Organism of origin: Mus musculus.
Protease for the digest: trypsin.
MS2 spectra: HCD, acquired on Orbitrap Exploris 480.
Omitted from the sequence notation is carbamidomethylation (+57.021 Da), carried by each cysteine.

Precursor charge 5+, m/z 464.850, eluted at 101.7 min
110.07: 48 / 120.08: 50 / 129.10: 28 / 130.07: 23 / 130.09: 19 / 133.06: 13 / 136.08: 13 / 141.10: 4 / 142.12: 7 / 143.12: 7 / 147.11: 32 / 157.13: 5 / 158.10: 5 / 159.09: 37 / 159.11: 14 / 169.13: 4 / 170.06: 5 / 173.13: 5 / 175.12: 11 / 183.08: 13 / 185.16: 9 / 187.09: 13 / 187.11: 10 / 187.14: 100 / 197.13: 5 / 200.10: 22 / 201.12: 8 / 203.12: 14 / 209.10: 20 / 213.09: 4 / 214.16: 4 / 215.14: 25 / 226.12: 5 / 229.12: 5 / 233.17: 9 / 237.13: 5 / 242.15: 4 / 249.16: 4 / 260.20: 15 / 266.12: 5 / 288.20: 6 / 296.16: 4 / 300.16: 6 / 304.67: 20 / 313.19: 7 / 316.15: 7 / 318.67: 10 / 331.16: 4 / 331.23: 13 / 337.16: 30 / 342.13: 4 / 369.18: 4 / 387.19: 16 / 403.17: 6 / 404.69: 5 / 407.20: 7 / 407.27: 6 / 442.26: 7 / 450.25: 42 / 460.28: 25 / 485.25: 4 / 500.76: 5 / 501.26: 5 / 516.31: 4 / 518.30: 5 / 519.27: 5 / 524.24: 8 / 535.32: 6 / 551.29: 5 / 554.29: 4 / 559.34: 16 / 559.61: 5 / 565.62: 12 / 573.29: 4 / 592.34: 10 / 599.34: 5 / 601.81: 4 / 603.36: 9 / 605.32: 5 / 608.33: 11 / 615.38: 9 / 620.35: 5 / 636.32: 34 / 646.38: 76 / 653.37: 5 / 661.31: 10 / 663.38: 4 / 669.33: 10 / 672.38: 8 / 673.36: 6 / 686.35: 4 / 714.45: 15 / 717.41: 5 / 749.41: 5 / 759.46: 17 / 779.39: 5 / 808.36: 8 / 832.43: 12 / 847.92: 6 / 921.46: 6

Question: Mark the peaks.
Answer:
110.07: H immonium
120.08: F immonium
129.10: y(1)-H2O+
130.09: y(1)-NH3+
147.11: y(1)+
187.14: a(2)+
197.13: b(2)-H2O+
215.14: b(2)+
260.20: y(2)+
313.19: internal-IAQ
337.16: internal-AQH
407.27: y(3)+
500.76: y(8)++
518.30: y(4)-NH3+
535.32: y(4)+
551.29: y(9)++
565.62: y(14)+++
601.81: y(10)++
672.38: y(5)+
779.39: y(13)++
847.92: y(14)++

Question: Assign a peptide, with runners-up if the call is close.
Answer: TIAQLVHAFHTTEAQHQFLK
P(correct): 99%

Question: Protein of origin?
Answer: Ribosomal RNA processing protein 1 homolog A (Rrp1, P56183), residues 78 to 97.